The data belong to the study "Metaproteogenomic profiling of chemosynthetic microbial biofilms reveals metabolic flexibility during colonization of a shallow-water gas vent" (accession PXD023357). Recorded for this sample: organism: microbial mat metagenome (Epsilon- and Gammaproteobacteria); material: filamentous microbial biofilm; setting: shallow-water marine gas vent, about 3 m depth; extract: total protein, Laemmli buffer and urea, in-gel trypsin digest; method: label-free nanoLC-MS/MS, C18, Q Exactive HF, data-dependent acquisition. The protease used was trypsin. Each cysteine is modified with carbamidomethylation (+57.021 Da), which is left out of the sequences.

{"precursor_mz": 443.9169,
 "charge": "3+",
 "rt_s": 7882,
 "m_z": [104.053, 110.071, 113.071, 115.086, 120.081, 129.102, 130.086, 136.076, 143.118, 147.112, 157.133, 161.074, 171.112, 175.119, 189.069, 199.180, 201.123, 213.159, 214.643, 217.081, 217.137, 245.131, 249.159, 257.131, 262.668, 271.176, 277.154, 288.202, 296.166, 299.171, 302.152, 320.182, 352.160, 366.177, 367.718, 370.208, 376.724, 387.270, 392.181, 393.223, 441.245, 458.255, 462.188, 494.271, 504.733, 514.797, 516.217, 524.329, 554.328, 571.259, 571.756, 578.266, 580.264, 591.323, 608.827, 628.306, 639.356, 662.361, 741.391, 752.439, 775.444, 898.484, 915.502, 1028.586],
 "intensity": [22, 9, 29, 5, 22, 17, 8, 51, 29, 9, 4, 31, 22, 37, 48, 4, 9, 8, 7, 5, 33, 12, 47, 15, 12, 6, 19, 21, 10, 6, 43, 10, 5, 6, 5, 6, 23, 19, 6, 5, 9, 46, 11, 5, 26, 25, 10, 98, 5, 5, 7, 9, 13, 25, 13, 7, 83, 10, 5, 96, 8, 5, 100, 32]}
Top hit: IGMLYLDHVLR
Match confidence: 0.99
Modifications: none; Molecular formula: C61H100N16O15S; Calculated monoisotopic mass: 1328.7275 Da; Bond coverage: 10 of 10; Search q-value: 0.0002; Measured neutral mass: 1328.729 Da
Marked peaks:
y1 175.12
y2 288.20
y3 387.27
y4 524.33
y4^2 262.67
y5 639.36
y5^2 320.18
y6 752.44
y6^2 376.72
y7 915.50
y7^2 458.26
y8 1028.59
y8^2 514.80
y10^2 608.83
b2 171.11
b3 302.15
y2-NH3 271.18
y6-H2O^2 367.72
y7-NH3 898.48
a2 143.12
internal-GM-CO 161.07
internal-GM 189.07
internal-VL 213.16
internal-ML-CO 217.14
internal-ML 245.13
internal-LY-CO 249.16
internal-LY 277.15
internal-DHV 352.16
internal-LDH 366.18
internal-YLD 392.18
immonium M 104.05
immonium H 110.07
immonium Y 136.08